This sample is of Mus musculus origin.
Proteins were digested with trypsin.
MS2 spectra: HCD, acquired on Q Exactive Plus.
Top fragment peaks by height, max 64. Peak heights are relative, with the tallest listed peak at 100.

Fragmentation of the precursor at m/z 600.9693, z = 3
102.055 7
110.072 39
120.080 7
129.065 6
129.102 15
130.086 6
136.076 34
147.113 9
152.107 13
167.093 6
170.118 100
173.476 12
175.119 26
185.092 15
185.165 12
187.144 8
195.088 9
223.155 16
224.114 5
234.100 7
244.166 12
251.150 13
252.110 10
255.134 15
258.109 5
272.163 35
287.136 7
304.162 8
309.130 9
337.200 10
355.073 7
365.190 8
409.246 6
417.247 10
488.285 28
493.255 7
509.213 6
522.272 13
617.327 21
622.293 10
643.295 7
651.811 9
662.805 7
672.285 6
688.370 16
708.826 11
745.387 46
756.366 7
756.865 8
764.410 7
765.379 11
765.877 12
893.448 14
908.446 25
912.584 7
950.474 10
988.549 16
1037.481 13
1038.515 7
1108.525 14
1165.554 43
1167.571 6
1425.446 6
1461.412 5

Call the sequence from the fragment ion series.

Since the precursor at m/z 600.9693 has charge 3+, its neutral mass is 1799.886 Da.

y ions: C-terminus first, starting mass water plus a proton (19.018):
y1 175.119: +156.101 = R
y2 304.162: +129.043 = E
y3 417.247: +113.085 = L/I
y4 488.285: +71.038 = A
y5 617.327: +129.042 = E
y6 688.370: +71.043 = A
y7 745.387: +57.017 = G
y8 908.446: +163.059 = Y
y9 1037.481: +129.035 = E
y10 1108.525: +71.044 = A
y11 1165.554: +57.029 = G
Last y ion to MH+: 635.34 = an open gap

b fragments, read from the N-terminus, starting with one proton (1.007):
b(n) 272.163: +271.156 = an open gap
b(n) 764.410: +492.247 = an open gap
b(n) 893.448: +129.038 = E

The complement of y 1165.554 lies 364.18 from b 272.163: an open gap

So far the sequence reads (271.156 Da)(364.18 Da)GAEYGAEALER, with masses in place of the unread parts. Each L may be isoleucine.

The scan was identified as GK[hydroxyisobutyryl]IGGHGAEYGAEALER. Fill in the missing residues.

271.156 Da is GK[hydroxyisobutyryl], whose residues add up to 271.153.
364.18 Da is IGGH, whose residues add up to 364.186.
Peptide mass: 1799.880 Da (calculated).

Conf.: 90%
Assigned peaks: imm E 102.06, imm H 110.07, int. GA 129.07, imm Y 136.08, int. GH-CO 167.09, y1 175.12, int. GH 195.09, a2 244.17, int. GGH 252.11, b2-NH3 255.13, int. GAE 258.11, b2 272.16, y2-NH3 287.14, y2 304.16, int. GGHG 309.13, y3 417.25, y4 488.29, y5 617.33, y12-NH3^2+ 643.30, y12^2+ 651.81, y6 688.37, y14^2+ 708.83, y7 745.39, y15-H2O^2+ 756.37, y15-NH3^2+ 756.87, b8 764.41, y15^2+ 765.38, y15^2+ isotope 765.88, b9 893.45, y8 908.45, y9 1037.48, b10-H2O 1038.52, y10 1108.53, y11 1165.55